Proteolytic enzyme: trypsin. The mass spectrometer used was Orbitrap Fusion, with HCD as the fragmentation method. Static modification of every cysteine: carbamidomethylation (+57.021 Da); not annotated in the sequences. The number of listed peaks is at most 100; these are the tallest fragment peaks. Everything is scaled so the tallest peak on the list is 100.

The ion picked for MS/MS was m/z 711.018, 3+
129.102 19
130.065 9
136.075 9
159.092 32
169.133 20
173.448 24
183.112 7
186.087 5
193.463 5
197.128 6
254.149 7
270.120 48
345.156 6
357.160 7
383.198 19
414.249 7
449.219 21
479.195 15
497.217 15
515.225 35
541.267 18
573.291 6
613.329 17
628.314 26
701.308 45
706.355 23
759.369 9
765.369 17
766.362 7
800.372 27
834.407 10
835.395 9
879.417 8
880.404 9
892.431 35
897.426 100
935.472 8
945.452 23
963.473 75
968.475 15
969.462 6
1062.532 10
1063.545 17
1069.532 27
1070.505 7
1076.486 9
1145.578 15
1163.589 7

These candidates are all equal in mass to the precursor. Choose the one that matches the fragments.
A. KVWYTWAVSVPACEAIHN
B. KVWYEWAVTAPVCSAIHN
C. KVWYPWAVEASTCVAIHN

(B)

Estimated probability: 99%
Matched peaks:
270.120 → y2
383.198 → y3
541.267 → y5
701.308 → y6
800.372 → y7
897.426 → y8
449.219 → y8 2+
968.475 → y9
414.249 → b3
706.355 → b5
892.431 → b6
963.473 → b7
1062.532 → b8
1163.589 → b9
879.417 → y8-H2O
880.404 → y8-NH3
945.452 → b7-H2O
1145.578 → b9-H2O
573.291 → b9-H2O 2+
935.472 → a7
169.133 → internal-PV-CO
197.128 → internal-PV
357.160 → internal-PVC
479.195 → internal-WYE
515.225 → internal-PVCSA
628.314 → internal-PVCSAI
136.075 → imm. Y
159.092 → imm. W